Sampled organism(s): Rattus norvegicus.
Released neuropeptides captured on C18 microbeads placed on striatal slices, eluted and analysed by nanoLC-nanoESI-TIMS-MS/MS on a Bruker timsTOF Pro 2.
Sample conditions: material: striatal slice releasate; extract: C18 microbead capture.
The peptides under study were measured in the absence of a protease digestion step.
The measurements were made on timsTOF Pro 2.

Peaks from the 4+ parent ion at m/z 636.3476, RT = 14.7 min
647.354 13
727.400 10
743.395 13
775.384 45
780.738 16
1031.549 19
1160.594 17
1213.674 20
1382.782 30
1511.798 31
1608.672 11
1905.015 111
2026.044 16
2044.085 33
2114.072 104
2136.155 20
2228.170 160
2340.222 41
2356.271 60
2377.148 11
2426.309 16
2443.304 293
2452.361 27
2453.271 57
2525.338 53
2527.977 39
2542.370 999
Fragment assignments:
* 743.395 = y20³⁺
* 775.384 = y7
* 780.738 = b21³⁺
* 1031.549 = y10
* 1160.594 = y11
* 1213.674 = y22-NH3²⁺
* 1382.782 = b12
* 1511.798 = b13
* 2026.044 = y18-H2O
* 2044.085 = y18
* 2228.170 = y20
* 2340.222 = b21
* 2356.271 = y21
* 2426.309 = y22-NH3
* 2443.304 = y22
* 2453.271 = b22
* 2542.370 = prec
Assignment: VSKLAKREEVLEEGAKEARSELA
Match probability: 90%
Mods: none | Elemental formula: C108H188N32O38 | Precursor neutral mass: 2541.361 Da